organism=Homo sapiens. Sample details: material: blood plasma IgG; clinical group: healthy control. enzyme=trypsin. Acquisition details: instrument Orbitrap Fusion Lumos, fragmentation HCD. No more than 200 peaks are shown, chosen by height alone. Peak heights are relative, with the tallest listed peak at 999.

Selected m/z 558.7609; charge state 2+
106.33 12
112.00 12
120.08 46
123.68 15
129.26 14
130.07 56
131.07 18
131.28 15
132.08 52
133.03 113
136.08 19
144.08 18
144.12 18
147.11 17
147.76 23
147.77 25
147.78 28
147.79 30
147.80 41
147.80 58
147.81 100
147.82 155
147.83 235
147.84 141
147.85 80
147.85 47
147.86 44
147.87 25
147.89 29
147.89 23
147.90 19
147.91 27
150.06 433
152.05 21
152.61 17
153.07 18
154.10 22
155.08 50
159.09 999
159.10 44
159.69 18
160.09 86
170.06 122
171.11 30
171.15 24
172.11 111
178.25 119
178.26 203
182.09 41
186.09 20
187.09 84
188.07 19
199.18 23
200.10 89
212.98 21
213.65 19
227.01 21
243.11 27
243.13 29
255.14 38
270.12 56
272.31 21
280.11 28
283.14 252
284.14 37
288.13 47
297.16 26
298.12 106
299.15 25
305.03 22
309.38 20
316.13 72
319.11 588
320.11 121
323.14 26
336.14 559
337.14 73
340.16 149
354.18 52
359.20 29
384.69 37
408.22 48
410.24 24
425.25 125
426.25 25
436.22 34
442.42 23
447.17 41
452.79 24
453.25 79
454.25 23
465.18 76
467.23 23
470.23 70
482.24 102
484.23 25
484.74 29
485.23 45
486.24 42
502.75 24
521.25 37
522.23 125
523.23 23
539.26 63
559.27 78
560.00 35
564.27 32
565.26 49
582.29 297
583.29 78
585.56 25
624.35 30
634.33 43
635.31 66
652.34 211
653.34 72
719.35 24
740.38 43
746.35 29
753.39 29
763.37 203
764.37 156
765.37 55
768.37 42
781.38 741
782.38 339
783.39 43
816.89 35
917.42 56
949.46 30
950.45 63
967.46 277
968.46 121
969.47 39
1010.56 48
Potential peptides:
1) QAPGQGLEWM | 99%
Modifications: none | Chemical formula: C49H73N13O15S | Calculated monoisotopic mass: 1115.5070 Da | Precursor error: +0.2 ppm | Matched intensity: 59% | Bonds covered: 8 of 9 | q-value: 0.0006 | Specificity: one end was not made by the enzyme | Order taken from the database: Q1-A2
Labelled peaks: [(150.06, "y1"), (336.14, "y2"), (465.18, "y3"), (917.42, "y8"), (200.10, "b2"), (297.16, "b3"), (354.18, "b4"), (482.24, "b5"), (539.26, "b6"), (652.34, "b7"), (781.38, "b8"), (967.46, "b9"), (447.17, "y3-H2O"), (182.09, "b2-H2O"), (521.25, "b6-H2O"), (522.23, "b6-NH3"), (634.33, "b7-H2O"), (635.31, "b7-NH3"), (763.37, "b8-H2O"), (949.46, "b9-H2O"), (172.11, "a2"), (624.35, "a7"), (753.39, "a8"), (155.08, "int. PG"), (171.11, "int. GL"), (186.09, "int. GQ"), (243.11, "int. GQG"), (243.13, "int. LE"), (283.14, "int. PGQ"), (288.13, "int. EW-CO"), (298.12, "int. EW-H2O"), (316.13, "int. EW"), (340.16, "int. PGQG"), (453.25, "int. PGQGL"), (486.24, "int. GLEW"), (582.29, "int. PGQGLE"), (159.09, "Imm-W"), (160.09, "Imm-W isotope"), (284.14, "int. PGQ isotope"), (337.14, "y2 isotope"), (454.25, "int. PGQGL isotope"), (523.23, "b6-NH3 isotope"), (583.29, "int. PGQGLE isotope"), (653.34, "b7 isotope"), (782.38, "b8 isotope"), (783.39, "b8 2nd isotope"), (968.46, "b9 isotope"), (969.47, "b9 2nd isotope")]